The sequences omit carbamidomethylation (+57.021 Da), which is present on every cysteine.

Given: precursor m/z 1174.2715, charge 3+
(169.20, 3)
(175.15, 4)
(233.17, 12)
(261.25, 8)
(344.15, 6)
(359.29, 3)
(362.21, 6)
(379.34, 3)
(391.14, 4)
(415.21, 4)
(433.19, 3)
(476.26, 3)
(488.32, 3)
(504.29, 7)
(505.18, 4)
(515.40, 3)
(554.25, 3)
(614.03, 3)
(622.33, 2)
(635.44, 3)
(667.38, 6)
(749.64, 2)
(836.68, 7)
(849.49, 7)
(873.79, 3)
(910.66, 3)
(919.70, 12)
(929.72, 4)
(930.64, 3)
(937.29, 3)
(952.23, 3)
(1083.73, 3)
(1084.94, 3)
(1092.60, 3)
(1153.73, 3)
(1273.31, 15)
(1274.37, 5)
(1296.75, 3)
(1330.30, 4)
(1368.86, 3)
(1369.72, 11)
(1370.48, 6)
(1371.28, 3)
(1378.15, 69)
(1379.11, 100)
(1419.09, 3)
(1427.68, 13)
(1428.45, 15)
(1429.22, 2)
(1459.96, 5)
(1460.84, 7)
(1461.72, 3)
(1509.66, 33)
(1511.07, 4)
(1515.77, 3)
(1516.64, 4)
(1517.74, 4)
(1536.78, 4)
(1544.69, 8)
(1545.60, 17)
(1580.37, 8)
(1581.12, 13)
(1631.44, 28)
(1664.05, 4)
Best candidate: M(ox)ITAAYVPLPTYHNLFPDSMTATQ(deam)LLVPSRR (confidence 0.75) or M(ox)ITAAYVPLPTYHN(deam)LFPDSMTATQLLVPSRR (confidence 0.10) or something unlisted (confidence 0.15)
Same sequence; the site is what is uncertain.
Organism: Homo sapiens
Peak labels (first sequence): {"1378.15": "y24 2+", "1509.66": "y26 2+", "1273.31": "y22 2+", "1427.68": "y25 2+", "233.17": "a2", "261.25": "b2", "1580.37": "y28 2+", "504.29": "b5", "1460.84": "y13", "667.38": "b6", "362.21": "b3", "344.15": "b3-H2O", "175.15": "y1", "415.21": "b4-H2O", "515.40": "y4", "1083.73": "y19-H2O 2+", "1461.72": "y13 isotope", "433.19": "b4", "1092.60": "y19 2+", "910.66": "y16 2+"}

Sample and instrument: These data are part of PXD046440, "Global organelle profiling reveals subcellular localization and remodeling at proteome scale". The study covers Homo sapiens and Human coronavirus OC43. Conditions of this sample: strain: HEK293; material: cells. Protease used: trypsin. Precursors were fragmented using HCD; instrument: Orbitrap Fusion Lumos. The fragment scans are low resolution (about ±0.5 m/z).